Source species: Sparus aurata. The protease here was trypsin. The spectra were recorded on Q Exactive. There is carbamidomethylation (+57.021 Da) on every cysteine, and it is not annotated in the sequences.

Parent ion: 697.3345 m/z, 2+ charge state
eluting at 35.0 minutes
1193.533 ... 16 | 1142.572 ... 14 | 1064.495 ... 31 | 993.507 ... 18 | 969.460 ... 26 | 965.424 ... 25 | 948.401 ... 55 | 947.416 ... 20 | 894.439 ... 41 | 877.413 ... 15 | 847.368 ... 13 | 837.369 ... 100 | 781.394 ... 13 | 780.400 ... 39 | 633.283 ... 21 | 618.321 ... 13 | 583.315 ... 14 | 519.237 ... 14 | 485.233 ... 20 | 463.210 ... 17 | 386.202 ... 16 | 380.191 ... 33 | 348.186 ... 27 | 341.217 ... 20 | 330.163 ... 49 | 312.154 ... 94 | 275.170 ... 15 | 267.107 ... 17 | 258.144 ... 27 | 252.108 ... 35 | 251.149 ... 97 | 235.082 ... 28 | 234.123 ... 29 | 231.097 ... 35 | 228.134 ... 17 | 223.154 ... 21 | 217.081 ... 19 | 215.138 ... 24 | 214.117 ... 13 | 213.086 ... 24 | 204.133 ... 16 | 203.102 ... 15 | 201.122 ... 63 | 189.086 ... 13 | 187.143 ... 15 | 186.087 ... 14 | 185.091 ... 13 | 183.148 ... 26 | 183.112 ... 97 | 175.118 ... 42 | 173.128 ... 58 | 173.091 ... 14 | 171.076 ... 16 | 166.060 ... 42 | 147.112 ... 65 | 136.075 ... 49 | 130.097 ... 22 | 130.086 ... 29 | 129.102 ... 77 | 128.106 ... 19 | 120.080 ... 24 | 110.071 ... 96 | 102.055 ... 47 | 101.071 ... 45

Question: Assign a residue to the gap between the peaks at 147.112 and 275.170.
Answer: Gap of 128.058 observed, consistent with residue mass 128.059 for glutamine (Q).

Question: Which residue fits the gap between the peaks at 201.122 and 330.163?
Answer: For a gap of 129.041, the match is glutamate (E), with residue mass 129.043.

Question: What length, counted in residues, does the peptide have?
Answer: 12 residues in total.

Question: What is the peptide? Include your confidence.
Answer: VTEVQGFNDEQK
Reliability: near certain

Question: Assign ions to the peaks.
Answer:
| m/z | ion |
|---|---|
| 101.071 | imm Q |
| 102.055 | imm E |
| 120.080 | imm F |
| 129.102 | y1-H2O |
| 130.086 | y1-NH3 |
| 147.112 | y1 |
| 173.128 | a2 |
| 183.112 | b2-H2O |
| 201.122 | b2 |
| 258.144 | y2-NH3 |
| 275.170 | y2 |
| 312.154 | b3-H2O |
| 330.163 | b3 |
| 386.202 | y3-H2O |
| 519.237 | y4 |
| 633.283 | y5 |
| 837.369 | y7 |
| 947.416 | y8-H2O |
| 948.401 | y8-NH3 |
| 965.424 | y8 |
| 1064.495 | y9 |
| 1193.533 | y10 |

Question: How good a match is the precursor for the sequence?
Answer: With a calculated m/z of 697.3333, the error comes to +1.7 ppm.

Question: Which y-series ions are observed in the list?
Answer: y1, y2, y4, y5, y7, y8, y9 and y10.